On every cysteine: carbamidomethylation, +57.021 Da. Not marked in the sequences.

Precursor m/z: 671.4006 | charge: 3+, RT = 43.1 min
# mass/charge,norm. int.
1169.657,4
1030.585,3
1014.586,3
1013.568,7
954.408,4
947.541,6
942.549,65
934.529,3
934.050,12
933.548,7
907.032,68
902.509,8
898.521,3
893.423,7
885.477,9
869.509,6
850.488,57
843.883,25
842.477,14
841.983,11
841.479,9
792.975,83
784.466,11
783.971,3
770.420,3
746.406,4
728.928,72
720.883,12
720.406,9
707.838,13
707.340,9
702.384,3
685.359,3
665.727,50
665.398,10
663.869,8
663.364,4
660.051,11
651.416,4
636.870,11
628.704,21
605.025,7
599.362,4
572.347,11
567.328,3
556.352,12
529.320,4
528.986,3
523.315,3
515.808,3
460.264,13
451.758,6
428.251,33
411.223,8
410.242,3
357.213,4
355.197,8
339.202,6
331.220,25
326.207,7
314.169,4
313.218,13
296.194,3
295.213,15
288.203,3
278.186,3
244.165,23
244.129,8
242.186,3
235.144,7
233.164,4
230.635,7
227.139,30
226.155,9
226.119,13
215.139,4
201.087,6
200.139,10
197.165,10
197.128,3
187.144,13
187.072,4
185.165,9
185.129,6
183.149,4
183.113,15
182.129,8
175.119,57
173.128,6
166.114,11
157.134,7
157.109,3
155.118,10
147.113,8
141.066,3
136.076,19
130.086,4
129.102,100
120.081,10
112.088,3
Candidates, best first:
#1 KALDKIAEIKSLLEERR (almost certain)
Modified residues: none
Matched intensity: 63%
Cleavages seen: 14 of 16
Species: Homo sapiens
Residues whose order the peaks leave open: I6-A7, L13-E14
Assignments: {"immonium R-NH3": 112.088, "y1-H2O+": 157.109, "int AL-CO": 157.134, "y2++": 166.114, "y1+": 175.119, "b2-H2O+": 182.129, "b2-NH3+": 183.113, "int AL": 185.129, "b2+": 200.139, "int AE": 201.087, "y3++": 230.635, "int KI": 242.186, "int DK": 244.129, "b3-H2O+": 295.213, "b3-NH3+": 296.194, "int IAE": 314.169, "y2+": 331.220, "int LDK": 357.213, "b4-H2O+": 410.242, "b4-NH3+": 411.223, "b4+": 428.251, "y7++": 451.758, "y3+": 460.264, "y8++": 515.808, "b5+": 556.352, "y14+++": 567.328, "y9++": 572.347, "b11++": 599.362, "y15+++": 605.025, "y16+++": 628.704, "y10++": 636.870, "b6-H2O+": 651.416, "y11-NH3++": 663.869, "prec-H2O+++": 665.398, "prec-NH3+++": 665.727, "y5-NH3+": 685.359, "y5+": 702.384, "y12++": 728.928, "y13-H2O++": 783.971, "y13-NH3++": 784.466, "y13++": 792.975, "y14-NH3++": 841.983, "y14++": 850.488, "b8+": 869.509, "y7-NH3+": 885.477, "y15-NH3++": 898.521, "y7+": 902.509, "y15++": 907.032, "y16-H2O++": 933.548, "y16-H2O++ 13C": 934.050, "y16++": 942.549, "y8-NH3+": 1013.568}

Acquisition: Sample: Homo sapiens. Protease: trypsin. The technique used to fragment the peptides was HCD.